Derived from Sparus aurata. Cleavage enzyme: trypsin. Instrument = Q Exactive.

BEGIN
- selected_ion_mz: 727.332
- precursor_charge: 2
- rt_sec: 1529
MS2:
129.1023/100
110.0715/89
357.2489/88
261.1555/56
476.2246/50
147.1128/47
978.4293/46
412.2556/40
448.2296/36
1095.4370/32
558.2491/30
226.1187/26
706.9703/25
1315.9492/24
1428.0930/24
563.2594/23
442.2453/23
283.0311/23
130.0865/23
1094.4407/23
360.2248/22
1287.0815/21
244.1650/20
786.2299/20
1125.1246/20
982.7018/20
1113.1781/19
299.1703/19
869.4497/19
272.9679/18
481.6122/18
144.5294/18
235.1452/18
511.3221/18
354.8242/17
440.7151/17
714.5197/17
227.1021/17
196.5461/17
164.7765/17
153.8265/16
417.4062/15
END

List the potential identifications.
1) [Gln->pyro-Glu]-QNLHSETEGDVNK (99%)

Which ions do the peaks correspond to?
imm(H) (110.0715) | y1-H2O (129.1023) | y1-NH3 (130.0865) | y1 (147.1128) | y2 (261.1555) | y3 (360.2248) | a4 (448.2296) | b4 (476.2246) | y10++ (558.2491) | b5 (563.2594) | y9 (978.4293) | b10 (1094.4407)